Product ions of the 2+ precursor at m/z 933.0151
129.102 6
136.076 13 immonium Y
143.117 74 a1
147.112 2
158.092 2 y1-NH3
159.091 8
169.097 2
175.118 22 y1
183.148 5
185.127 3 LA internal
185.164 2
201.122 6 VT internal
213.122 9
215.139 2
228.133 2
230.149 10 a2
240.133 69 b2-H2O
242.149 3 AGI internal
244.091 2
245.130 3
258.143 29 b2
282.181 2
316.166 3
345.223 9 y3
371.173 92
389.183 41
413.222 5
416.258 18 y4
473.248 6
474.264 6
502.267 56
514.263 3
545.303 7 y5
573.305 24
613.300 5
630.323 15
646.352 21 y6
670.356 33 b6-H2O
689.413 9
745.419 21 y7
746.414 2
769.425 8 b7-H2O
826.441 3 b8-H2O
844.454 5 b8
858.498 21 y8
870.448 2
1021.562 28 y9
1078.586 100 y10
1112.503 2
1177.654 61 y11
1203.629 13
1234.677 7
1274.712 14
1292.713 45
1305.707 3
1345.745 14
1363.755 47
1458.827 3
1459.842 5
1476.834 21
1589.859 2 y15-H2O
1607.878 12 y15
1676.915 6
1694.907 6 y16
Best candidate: (+57.02)-ISM(+15.99)LAVVGYLVTEAGIR
Confidence in the match: 65%

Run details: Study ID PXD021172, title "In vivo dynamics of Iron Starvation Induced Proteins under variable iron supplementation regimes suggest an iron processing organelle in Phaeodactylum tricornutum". Species of origin: Phaeodactylum tricornutum. Proteolytic enzyme: trypsin. The instrument used was Q Exactive Plus.